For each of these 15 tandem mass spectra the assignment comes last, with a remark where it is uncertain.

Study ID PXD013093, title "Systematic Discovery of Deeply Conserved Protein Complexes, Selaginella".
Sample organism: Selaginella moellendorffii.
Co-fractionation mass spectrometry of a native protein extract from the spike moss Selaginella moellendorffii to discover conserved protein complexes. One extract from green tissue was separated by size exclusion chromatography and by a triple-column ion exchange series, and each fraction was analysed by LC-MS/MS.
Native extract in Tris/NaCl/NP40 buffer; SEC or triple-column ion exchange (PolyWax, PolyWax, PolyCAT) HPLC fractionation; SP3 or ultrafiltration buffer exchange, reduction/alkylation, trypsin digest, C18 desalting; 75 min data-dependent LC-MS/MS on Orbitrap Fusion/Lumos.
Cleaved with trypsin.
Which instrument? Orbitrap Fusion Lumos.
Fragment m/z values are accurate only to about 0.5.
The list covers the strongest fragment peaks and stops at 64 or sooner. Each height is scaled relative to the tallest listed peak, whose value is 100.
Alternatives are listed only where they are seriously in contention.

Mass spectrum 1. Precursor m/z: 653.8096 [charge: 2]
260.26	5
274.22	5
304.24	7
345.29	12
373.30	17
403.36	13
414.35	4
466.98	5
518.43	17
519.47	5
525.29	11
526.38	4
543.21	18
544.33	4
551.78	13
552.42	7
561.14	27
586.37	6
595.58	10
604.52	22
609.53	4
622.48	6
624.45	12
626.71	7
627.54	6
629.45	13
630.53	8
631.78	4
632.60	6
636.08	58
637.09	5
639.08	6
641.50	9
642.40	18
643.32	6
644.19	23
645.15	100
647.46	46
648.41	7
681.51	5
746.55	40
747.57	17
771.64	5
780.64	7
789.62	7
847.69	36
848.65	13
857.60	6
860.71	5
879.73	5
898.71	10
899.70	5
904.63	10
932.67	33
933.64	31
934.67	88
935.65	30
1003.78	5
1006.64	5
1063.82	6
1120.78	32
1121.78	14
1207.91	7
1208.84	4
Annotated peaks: y_2+ 304.24, a_4+ 345.29, b_4+ 373.30, y_3+ 403.36, y_4+ 518.43, y_4+ isotope 519.47, y_10++ 561.14, y_11-H2O++ 595.58, y_11++ 604.52, y_5-H2O+ 629.45, b_7-H2O+ 642.40, b_7-H2O+ isotope 643.32, p-H2O++ 645.15, y_5+ 647.46, y_5+ isotope 648.41, y_6+ 746.55, y_6+ isotope 747.57, b_8-H2O+ 771.64, b_8+ 789.62, y_7+ 847.69, y_7+ isotope 848.65, b_9+ 904.63, y_8+ 934.67, y_8+ isotope 935.65, y_10+ 1120.78, y_10+ isotope 1121.78
Top candidate: VSGESTVEDVER 99%
Chemical formula: C52H87N15O24

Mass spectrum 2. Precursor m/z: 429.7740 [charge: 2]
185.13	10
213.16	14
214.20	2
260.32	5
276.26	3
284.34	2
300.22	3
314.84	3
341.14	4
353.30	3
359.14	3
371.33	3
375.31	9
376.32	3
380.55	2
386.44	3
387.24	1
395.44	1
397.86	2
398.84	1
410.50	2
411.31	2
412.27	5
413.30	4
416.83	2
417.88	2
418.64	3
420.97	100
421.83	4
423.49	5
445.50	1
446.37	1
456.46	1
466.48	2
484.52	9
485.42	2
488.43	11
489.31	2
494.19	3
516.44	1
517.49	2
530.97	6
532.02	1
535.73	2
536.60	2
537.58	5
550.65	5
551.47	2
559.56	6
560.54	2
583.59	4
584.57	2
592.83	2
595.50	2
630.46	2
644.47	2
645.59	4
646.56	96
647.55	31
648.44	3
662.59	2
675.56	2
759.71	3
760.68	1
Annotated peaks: b_2+ 213.16, y_2+ 276.26, b_4-H2O+ 353.30, b_4+ 371.33, y_3+ 375.31, y_3+ isotope 376.32, p-H2O++ 420.97, b_5+ 484.52, b_5+ isotope 485.42, y_4+ 488.43, y_4+ isotope 489.31, y_5+ 559.56, y_5+ isotope 560.54, b_6+ 583.59, b_6+ isotope 584.57, y_6+ 646.56, y_6+ isotope 647.55, y_7+ 759.71, y_7+ isotope 760.68
Top candidate: VLSAIVTR 99%
Chemical formula: C38H71N11O11

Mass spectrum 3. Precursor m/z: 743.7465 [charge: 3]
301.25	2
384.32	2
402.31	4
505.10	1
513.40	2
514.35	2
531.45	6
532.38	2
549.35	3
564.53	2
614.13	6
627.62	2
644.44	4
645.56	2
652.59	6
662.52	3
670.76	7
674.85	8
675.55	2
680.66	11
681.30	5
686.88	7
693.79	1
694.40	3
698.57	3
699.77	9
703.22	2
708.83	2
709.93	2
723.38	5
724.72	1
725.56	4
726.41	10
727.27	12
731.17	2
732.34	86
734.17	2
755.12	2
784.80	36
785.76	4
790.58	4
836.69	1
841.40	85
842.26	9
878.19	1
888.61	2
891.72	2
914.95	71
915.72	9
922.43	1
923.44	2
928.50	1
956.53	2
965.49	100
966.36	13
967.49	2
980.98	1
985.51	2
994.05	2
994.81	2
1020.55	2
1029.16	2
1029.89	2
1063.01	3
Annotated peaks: b_4+ 402.31, b_5+ 549.35, y_9++ 564.53, y_10++ 614.13, y_17-H2O+++ 680.66, y_18-H2O+++ or y_18-NH3+++ 699.77, y_12++ 727.27, y_13++ 784.80, y_14++ or b_15-H2O++ 841.40, y_15++ 914.95, y_16++ 965.49
Top candidate: DGQTFLDLIVQQLEVLNRK 99%
Chemical formula: C99H165N27O31

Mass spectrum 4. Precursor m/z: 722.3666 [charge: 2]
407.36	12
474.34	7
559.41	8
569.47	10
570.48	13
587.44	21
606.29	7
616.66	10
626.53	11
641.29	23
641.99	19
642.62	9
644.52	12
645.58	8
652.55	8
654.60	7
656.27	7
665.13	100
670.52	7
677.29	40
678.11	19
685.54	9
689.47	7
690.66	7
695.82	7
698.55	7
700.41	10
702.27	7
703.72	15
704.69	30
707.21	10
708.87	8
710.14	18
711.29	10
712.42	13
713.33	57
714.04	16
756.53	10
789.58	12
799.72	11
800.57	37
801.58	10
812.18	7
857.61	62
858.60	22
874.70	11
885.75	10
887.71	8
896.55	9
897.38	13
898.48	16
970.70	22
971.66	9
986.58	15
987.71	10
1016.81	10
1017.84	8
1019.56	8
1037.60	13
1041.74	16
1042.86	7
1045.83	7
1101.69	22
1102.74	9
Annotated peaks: b_5+ 474.34, a_6+ 559.41, b_6-H2O+ 569.47, b_6+ 587.44, b_7-H2O+ 626.53, b_7+ 644.52, y_6-H2O+ 685.54, p-H2O++ 713.33, y_7+ 800.57, y_7+ isotope 801.58, y_8+ 857.61, y_8+ isotope 858.60, y_9+ 970.70, y_9+ isotope 971.66, y_10+ 1041.74, y_10+ isotope 1042.86
Top candidate: SPAFALGPGEVQDR 90%
Chemical formula: C63H98N18O21
Source protein: Stress up-regulated Nod 19 (SELMODRAFT_43474, D8SJ75)

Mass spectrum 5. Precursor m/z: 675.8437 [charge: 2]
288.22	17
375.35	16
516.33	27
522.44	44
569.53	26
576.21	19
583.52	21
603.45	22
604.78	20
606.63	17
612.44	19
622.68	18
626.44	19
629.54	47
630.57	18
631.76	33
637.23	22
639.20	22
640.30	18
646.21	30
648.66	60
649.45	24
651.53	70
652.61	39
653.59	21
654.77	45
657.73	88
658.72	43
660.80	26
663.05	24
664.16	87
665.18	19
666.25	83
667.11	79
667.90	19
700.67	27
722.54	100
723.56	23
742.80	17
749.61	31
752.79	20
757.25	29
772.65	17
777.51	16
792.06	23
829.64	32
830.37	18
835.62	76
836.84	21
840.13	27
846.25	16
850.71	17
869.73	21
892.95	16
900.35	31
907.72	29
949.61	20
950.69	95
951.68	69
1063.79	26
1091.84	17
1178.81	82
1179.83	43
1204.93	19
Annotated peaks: b_3+ 288.22, y_3+ 375.35, b_5+ 516.33, y_4+ 522.44, b_6+ 629.54, b_6+ isotope 630.57, y_5+ 651.53, y_5+ isotope 652.61, b_7+ 700.67, y_6+ 722.54, y_6+ isotope 723.56, b_8+ 829.64, y_7+ 835.62, y_8+ 950.69, y_8+ isotope 951.68, y_9+ 1063.79, y_10+ 1178.81, y_10+ isotope 1179.83
Top candidate: TADLDLAEFDIK 99%
Chemical formula: C60H95N13O22

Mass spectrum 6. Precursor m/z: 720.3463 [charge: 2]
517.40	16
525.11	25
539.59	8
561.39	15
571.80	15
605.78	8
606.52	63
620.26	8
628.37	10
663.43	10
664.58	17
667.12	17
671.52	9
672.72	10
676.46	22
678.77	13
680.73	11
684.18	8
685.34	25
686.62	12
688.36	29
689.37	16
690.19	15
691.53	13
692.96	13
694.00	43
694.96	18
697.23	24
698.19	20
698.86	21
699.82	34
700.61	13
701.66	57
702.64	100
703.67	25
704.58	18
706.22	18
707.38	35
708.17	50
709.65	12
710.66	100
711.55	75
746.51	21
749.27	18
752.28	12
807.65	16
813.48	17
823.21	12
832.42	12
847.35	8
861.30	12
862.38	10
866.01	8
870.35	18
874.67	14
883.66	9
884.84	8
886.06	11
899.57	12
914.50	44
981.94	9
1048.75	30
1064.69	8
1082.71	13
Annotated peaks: y_11++ 606.52, b_6-H2O+ 676.46, y_7+ 746.51, y_8+ 874.67, y_10+ 1048.75, b_9-H2O+ 1064.69, b_9+ 1082.71
Top candidate: EVYSSQM(+15.99)QLGGPK 90%
Chemical formula: C61H98N16O22S

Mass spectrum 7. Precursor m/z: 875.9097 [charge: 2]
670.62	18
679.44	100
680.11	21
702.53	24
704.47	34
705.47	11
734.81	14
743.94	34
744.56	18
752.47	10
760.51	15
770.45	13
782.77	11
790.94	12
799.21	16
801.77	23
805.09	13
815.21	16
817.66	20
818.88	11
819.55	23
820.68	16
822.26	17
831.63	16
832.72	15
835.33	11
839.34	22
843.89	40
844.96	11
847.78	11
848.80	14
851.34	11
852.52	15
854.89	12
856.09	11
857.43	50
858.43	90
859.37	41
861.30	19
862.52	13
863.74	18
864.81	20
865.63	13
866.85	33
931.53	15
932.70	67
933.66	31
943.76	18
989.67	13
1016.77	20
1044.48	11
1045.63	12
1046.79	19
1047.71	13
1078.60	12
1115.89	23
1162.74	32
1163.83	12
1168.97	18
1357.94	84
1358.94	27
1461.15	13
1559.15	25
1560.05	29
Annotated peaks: y_12++ 679.44, y_6+ 704.47, y_6+ isotope 705.47, y_13++ 743.94, y_7+ 817.66, b_7+ 819.55, p-H2O++ 866.85, y_8+ 932.70, y_8+ isotope 933.66, y_9+ 1045.63, y_12+ 1357.94, y_12+ isotope 1358.94
Top candidate: TYEPNTIDLGDLDER 90%
Chemical formula: C74H115N19O30

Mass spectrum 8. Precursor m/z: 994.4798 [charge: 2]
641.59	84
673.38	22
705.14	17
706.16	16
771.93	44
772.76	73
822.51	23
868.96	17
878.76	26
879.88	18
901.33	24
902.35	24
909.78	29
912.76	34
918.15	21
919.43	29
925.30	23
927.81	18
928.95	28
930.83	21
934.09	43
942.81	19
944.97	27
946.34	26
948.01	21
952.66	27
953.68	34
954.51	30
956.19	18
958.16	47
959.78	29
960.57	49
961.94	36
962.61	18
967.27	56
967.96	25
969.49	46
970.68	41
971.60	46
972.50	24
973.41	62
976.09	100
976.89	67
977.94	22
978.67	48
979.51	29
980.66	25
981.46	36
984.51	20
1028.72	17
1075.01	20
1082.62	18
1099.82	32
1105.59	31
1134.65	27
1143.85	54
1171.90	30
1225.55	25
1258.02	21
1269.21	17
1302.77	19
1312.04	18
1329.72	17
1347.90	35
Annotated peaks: y_7+ 641.59, b_9+ 960.57, y_10+ 1028.72, y_11+ 1143.85, b_12-H2O+ 1329.72, b_12+ 1347.90
Top candidate: MLTGESLLDEEEPPAASAK 60%

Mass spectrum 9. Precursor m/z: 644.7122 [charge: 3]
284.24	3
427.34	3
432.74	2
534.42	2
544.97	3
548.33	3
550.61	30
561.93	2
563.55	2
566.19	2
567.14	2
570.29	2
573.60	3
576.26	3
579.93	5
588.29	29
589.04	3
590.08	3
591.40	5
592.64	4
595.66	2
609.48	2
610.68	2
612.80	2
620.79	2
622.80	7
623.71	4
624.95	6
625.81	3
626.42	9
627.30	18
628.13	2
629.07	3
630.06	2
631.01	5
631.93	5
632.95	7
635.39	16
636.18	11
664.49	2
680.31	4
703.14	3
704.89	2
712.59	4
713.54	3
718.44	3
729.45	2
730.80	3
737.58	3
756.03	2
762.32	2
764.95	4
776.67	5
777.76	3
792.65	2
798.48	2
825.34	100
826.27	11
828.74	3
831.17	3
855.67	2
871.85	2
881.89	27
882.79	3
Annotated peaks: b_3+ 284.24, y_12++ 591.40, y_16++ 825.34, y_17++ 881.89
Top candidate: LGLPELQLGIIPGLGGTQR 60%

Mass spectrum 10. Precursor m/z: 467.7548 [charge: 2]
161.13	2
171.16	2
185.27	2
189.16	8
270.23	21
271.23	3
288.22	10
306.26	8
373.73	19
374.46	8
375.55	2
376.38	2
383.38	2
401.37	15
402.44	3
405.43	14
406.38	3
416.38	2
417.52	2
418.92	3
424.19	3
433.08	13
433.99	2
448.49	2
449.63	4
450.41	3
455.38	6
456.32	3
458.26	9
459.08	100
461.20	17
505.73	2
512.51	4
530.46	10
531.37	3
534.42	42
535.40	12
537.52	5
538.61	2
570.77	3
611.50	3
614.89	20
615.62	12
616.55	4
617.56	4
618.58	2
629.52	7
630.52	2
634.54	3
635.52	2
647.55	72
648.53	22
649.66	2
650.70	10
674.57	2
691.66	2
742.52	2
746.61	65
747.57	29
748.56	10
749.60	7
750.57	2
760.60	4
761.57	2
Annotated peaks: b_2-H2O+ 171.16, b_2+ 189.16, b_3-H2O+ 270.23, b_3+ 288.22, y_2+ 306.26, b_4-H2O+ 383.38, b_4+ 401.37, b_4+ isotope 402.44, y_3+ 405.43, y_3+ isotope 406.38, p-H2O++ 459.08, b_5-H2O+ 512.51, b_5+ 530.46, b_5+ isotope 531.37, y_4+ 534.42, y_4+ isotope 535.40, b_6-H2O+ 611.50, y_5+ 647.55, y_5+ isotope 648.53, b_7-H2O+ 742.52, y_6+ 746.61, y_6+ isotope 747.57, b_7+ 760.60, b_7+ isotope 761.57
Top candidate: STVLEVMR 99%
Chemical formula: C39H71N11O13S

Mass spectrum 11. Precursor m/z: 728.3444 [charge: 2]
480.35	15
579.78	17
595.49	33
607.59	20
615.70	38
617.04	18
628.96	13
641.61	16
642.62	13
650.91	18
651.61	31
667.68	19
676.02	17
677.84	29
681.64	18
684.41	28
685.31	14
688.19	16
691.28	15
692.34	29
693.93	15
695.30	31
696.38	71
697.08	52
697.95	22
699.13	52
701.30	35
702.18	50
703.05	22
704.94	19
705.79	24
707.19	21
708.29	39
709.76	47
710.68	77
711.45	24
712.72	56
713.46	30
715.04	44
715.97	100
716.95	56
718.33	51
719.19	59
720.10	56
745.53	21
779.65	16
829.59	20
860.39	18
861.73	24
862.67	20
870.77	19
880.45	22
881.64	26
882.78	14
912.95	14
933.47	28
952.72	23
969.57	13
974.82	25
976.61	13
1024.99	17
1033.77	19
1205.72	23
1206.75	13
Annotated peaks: b_4+ 480.35, b_5+ 595.49, b_6+ 692.34, p-H2O++ 719.19, y_8+ 976.61, y_10+ 1205.72, y_10+ isotope 1206.75
Top candidate: HINDDPELVEM(+15.99)K 90%
Chemical formula: C61H98N16O23S
Source protein: glycerol-3-phosphate 1-O-acyltransferase (SELMODRAFT_132845, D8T681)

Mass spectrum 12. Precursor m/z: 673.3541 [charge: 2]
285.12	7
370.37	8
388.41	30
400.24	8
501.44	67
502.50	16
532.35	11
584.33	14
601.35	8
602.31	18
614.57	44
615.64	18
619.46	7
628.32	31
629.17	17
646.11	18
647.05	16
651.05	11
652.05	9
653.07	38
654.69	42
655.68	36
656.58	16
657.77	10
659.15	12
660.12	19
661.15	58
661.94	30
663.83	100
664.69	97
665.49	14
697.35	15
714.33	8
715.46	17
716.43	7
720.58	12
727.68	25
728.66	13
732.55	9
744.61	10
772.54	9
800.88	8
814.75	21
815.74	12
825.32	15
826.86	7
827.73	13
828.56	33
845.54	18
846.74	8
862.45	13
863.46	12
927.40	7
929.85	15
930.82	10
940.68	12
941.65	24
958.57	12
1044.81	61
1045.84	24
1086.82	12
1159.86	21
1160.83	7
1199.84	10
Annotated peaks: y_3-H2O+ 370.37, y_3+ 388.41, b_3-NH3+ 400.24, y_4+ 501.44, y_4+ isotope 502.50, b_4+ 532.35, b_5-H2O+ 601.35, y_5+ 614.57, y_5+ isotope 615.64, b_5+ 619.46, b_6-H2O+ 714.33, y_6+ 727.68, y_6+ isotope 728.66, b_6+ 732.55, y_7+ 814.75, y_7+ isotope 815.74, b_7+ 845.54, y_8+ 929.85, y_8+ isotope 930.82, b_8-H2O+ 940.68, b_8+ 958.57, y_9+ 1044.81, y_9+ isotope 1045.84, y_10+ 1159.86, y_10+ isotope 1160.83, b_10+ 1199.84
Top candidate: WDDDSLLLQLK 99%
Chemical formula: C61H96N14O20
Source protein: alpha,alpha-trehalose-phosphate synthase (UDP-forming) (TPS4, D8T0H9)

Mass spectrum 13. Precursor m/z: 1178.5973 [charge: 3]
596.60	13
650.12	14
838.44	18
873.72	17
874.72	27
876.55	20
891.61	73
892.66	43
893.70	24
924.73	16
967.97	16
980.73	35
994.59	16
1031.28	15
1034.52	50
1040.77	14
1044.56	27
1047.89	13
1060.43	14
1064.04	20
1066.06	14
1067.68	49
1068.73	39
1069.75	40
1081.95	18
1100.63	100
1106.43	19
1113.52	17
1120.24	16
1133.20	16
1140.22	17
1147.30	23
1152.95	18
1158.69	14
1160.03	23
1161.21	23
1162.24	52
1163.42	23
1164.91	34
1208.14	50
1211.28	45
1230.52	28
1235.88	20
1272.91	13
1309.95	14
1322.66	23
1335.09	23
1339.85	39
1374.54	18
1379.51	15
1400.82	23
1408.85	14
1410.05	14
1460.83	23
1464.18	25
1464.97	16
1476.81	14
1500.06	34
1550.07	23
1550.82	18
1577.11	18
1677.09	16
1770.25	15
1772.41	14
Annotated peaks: b_9-H2O+ 873.72, b_9-NH3+ 874.72, y_8-NH3+ or y_16++ 876.55, b_9+ 891.61, b_9+ isotope 892.66, y_9+ 980.73, b_21++ 1064.04, y_10+ 1067.68, y_10+ isotope 1068.73, b_22++ 1113.52, b_12+ 1158.69, y_12+ 1309.95, y_25++ 1322.66, b_14+ 1400.82, y_13+ 1408.85, y_13+ isotope 1410.05, b_15+ 1500.06
Top candidate: IQGM(+15.99)GAGFIPGILEVGILDEVVEISSNDAVEM(+15.99)AK 90%
Chemical formula: C154H253N37O53S2

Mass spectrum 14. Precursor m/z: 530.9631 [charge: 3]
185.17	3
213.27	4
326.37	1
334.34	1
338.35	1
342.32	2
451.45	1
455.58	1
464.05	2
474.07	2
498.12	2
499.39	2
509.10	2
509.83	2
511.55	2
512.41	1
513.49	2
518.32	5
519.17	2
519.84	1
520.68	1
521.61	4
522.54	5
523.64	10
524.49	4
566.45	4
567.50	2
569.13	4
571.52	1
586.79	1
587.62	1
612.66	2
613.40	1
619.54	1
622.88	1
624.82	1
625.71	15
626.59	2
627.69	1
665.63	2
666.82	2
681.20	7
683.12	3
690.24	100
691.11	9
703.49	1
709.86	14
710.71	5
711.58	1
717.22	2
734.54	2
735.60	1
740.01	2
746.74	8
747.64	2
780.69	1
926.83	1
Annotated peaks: a_2+ 185.17, b_2+ 213.27, b_9++ 513.49, y_4+ 566.45, y_4+ isotope 567.50, y_9++ 569.13, y_10++ 625.71, y_11++ 690.24, y_12++ 746.74
Top candidate: VLELDKLDVDLYR 99%
Chemical formula: C72H119N17O23

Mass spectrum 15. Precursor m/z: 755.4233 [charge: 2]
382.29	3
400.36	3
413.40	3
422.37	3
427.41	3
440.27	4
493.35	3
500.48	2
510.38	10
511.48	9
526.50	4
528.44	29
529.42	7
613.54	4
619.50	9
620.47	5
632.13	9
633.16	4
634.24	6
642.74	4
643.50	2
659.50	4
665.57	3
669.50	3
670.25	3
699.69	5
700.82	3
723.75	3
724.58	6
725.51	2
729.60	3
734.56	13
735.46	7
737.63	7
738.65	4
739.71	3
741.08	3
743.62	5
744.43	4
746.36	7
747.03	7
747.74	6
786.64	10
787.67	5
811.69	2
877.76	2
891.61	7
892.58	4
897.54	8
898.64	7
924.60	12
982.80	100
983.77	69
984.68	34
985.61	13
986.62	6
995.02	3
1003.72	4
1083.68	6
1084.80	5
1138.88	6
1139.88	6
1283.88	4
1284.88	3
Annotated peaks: a_6+ 500.48, b_6-H2O+ 510.38, b_6+ 528.44, b_6+ isotope 529.42, y_13++ 669.50, y_6+ 699.69, y_6+ isotope 700.82, b_8+ 724.58, b_8+ isotope 725.51, y_7+ 786.64, y_7+ isotope 787.67, b_9+ 811.69, b_10-NH3+ 891.61, b_10-NH3+ isotope 892.58, y_9+ 982.80, y_9+ isotope 983.77, b_11-H2O+ 1003.72, y_11+ 1138.88
Top candidate: TAAQGVPVSPLSQVR 90%
Chemical formula: C65H112N20O21